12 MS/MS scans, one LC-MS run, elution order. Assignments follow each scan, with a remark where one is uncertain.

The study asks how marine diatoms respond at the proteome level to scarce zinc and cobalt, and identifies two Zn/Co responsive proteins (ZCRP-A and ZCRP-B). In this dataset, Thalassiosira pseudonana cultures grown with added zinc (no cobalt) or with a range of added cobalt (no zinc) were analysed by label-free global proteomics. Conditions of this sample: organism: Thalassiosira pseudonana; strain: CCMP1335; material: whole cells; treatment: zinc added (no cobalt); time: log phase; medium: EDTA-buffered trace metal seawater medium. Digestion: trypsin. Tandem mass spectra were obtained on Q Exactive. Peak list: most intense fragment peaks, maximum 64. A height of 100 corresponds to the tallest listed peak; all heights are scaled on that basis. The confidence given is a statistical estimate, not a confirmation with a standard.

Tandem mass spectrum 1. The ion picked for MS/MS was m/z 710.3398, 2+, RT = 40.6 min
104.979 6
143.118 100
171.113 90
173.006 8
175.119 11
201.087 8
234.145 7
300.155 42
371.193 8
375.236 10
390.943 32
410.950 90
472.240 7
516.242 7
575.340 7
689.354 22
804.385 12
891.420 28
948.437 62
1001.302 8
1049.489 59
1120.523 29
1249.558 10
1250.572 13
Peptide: not identified
Observed mass: 1418.665 Da

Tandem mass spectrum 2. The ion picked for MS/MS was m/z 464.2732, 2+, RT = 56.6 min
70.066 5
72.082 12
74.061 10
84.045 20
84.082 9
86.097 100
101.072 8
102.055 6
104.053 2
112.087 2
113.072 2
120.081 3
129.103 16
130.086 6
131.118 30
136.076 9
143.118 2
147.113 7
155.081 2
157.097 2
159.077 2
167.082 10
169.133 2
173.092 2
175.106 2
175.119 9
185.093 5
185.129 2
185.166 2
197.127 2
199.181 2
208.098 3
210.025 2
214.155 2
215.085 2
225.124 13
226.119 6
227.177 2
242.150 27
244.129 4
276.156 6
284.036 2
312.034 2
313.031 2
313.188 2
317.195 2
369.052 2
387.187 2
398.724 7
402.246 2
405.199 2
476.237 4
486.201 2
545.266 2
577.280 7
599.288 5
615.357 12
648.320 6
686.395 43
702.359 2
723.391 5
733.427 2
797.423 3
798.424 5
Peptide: unknown
Observed mass: 926.532 Da

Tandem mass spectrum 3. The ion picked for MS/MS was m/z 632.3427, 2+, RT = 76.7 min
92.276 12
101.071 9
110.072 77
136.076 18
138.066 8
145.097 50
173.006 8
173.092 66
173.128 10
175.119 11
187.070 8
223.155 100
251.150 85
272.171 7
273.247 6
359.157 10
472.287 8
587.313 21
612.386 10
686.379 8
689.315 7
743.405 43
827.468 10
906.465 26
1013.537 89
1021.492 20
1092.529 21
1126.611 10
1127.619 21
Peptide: no reliable match
Observed mass: 1262.671 Da

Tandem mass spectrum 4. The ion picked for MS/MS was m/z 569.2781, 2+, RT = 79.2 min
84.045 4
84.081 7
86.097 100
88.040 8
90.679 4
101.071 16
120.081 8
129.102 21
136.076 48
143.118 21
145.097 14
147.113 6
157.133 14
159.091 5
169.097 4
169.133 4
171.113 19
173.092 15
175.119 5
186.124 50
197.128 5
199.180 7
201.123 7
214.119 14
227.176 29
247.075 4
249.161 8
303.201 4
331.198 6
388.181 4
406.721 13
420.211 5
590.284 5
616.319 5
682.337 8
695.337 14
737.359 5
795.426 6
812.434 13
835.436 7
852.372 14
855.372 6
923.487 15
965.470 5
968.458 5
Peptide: TAIDFANTER [85%]
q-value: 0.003
Observed mass: 1136.542 Da
Labelled peaks: imm(E-H2O) at 84.05 | imm(L/I) at 86.10 | imm(D) at 88.04 | imm(F) at 120.08 | a2 at 145.10 | b2 at 173.09 | y1 at 175.12 | y3-NH3 at 388.18 | y5 at 590.28 | y6 at 737.36 | y7 at 852.37 | y8 at 965.47

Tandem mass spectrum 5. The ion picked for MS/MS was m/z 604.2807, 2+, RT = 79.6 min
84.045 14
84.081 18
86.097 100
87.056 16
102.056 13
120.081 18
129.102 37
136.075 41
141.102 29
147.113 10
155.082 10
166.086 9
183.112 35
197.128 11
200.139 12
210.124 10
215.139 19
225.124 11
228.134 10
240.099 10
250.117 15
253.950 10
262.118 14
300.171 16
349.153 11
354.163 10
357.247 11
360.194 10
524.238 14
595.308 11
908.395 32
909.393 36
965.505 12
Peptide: unassigned
Observed mass: 1206.547 Da

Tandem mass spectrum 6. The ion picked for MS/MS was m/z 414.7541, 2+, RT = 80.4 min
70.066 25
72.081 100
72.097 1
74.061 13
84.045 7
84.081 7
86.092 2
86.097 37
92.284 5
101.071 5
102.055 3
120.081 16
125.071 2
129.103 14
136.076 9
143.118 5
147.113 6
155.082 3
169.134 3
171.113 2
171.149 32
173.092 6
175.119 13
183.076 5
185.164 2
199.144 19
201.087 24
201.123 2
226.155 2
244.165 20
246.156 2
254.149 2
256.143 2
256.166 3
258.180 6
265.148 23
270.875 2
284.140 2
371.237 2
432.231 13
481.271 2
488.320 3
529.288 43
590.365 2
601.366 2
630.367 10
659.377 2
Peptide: VVVVGMPK [45%]
Observed mass: 827.494 Da
Labelled peaks: imm(P) at 70.07 | imm(V) at 72.08 | imm(K-NH3) at 84.08 | y1-H2O at 129.10 | y1 at 147.11 | a2 at 171.15 | b2 at 199.14 | y2-H2O at 226.16 | y2 at 244.17 | int(VVG) at 256.17 | y4 at 432.23 | y6 at 630.37

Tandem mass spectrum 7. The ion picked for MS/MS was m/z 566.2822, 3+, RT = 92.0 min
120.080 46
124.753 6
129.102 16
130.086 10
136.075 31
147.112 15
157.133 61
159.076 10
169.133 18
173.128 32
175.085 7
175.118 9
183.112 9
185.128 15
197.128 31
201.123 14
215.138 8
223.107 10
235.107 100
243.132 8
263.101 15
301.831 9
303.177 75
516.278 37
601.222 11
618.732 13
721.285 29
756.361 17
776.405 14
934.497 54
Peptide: none found
Observed mass: 1695.825 Da

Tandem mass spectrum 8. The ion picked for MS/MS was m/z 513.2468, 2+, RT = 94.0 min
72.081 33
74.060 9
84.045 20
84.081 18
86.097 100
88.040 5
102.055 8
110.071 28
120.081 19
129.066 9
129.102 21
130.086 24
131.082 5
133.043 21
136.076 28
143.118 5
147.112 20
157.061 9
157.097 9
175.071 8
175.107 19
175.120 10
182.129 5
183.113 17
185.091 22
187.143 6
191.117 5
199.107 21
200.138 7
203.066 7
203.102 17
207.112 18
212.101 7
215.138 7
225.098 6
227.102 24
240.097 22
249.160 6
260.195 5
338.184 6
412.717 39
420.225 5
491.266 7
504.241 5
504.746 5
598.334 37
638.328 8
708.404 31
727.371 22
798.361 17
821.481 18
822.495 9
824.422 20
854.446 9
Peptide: QVC(+57.02)FAC(+57.02)LK [98%]
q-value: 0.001
Observed mass: 1024.479 Da
Labelled peaks: imm(V) at 72.08 | imm(Q-NH3) at 84.05 | imm(K-NH3) at 84.08 | imm(L/I) at 86.10 | imm(F) at 120.08 | y1-H2O at 129.10 | y1-NH3 at 130.09 | imm(C(cam)) at 133.04 | y1 at 147.11 | a2 at 200.14 | y2 at 260.20 | y3 at 420.23 | y4 at 491.27 | prec-H2O²⁺ at 504.24 | prec-H2O²⁺+i at 504.75 | y5 at 638.33 | y6 at 798.36

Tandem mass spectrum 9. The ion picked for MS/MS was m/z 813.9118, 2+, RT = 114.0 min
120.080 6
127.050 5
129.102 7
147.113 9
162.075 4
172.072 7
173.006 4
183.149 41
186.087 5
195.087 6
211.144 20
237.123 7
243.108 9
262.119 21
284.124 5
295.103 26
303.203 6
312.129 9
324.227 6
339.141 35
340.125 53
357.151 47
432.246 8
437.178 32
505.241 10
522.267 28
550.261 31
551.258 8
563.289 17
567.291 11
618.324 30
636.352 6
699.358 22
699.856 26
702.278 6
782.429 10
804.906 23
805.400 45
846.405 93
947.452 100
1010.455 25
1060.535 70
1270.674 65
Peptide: no peptide assigned
Observed mass: 1625.809 Da

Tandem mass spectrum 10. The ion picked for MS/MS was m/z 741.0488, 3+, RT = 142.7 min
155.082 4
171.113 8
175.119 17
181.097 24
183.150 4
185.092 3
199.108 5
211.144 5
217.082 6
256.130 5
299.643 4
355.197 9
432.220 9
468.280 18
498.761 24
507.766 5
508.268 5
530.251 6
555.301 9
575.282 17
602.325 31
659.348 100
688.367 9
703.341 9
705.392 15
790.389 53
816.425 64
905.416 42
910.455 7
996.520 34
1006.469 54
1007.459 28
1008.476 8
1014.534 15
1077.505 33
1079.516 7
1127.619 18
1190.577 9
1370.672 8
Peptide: unidentified
Observed mass: 2220.125 Da

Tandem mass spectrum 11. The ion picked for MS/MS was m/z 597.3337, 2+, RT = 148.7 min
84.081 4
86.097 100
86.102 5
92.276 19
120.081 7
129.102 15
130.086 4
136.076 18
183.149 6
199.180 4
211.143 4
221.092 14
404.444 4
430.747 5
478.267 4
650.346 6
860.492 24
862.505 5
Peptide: YGLPLTASPFK [80%]
Observed mass: 1192.653 Da
Labelled peaks: imm(K-NH3) at 84.08 | imm(L/I) at 86.10 | imm(F) at 120.08 | y1-H2O at 129.10 | y1-NH3 at 130.09 | imm(Y) at 136.08 | int(LP-CO) at 183.15 | int(LP) at 211.14 | b2 at 221.09 | y8²⁺ at 430.75 | y4 at 478.27 | y6 at 650.35 | y8 at 860.49

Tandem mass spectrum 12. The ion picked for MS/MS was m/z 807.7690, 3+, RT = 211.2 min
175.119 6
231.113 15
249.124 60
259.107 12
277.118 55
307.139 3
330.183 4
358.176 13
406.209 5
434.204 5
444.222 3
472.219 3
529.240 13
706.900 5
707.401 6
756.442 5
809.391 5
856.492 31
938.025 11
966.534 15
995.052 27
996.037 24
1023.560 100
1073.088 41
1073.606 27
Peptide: no confident match
Observed mass: 2420.285 Da